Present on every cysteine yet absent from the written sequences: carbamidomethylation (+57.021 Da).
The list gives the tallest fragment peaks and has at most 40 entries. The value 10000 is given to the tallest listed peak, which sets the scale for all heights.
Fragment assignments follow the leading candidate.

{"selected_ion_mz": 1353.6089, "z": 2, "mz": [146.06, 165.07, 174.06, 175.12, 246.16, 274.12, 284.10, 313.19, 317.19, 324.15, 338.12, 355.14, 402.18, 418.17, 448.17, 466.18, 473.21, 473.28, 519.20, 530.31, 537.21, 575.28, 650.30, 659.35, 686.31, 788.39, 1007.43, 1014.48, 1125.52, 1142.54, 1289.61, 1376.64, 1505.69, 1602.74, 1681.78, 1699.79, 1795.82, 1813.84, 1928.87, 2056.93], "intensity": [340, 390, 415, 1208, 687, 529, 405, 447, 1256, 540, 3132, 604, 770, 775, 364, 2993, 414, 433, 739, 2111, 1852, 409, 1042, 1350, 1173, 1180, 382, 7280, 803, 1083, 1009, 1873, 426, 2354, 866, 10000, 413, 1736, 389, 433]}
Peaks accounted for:
175.12  y1 +R
246.16  y2 +A
317.19  y3 +A
473.28  y5 +GV
530.31  y6 +G
659.35  y7 +E
788.39  y8 +E
1014.48  y10 +PE
1142.54  y11 +Q
1289.61  y12 +F
1376.64  y13 +S
1505.69  y14 +E
1602.74  y15 +P
1699.79  y16 +P
1813.84  y17 +N
1928.87  y18 +D
2056.93  y19 +Q
338.12  b2 +M(ox)W(kyn)
466.18  b3 +Q
537.21  b4 +A
650.30  b5 +L
1007.43  b8 +QDN
1125.52  y11-NH3
1681.78  y16-H2O
1795.82  y17-H2O
274.12  b2-CH4SO
402.18  b3-CH4SO
448.17  b3-H2O
473.21  b4-CH4SO
519.20  b4-H2O
313.19  int QAL
324.15  int PPE
686.31  int PPESFQ
Candidate: M(ox)W(kyn)QALQDNPPESFQPEEEGGVAAR 0.90
Formula: C115H172N32O42S; Share of listed intensity explained: 94%; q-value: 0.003; Precursor neutral mass: 2705.203 Da; Order not shown by the fragments: M1-W2, P15-E16, G20-V21

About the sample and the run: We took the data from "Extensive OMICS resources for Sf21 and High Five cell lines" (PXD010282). Organisms in this study: Spodoptera frugiperda and Trichoplusia ni. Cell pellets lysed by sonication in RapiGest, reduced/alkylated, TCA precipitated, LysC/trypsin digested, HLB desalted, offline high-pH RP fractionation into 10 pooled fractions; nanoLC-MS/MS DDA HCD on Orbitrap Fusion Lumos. Conditions of this sample: strain: Sf21; material: cells; extract: tryptic peptides, high pH reversed-phase prefractionated; method: MaxQuant Andromeda peak list, HCD FTMS. Peptides were generated by digestion with trypsin. The software merged each recognised isotope cluster into one peak at charge 1.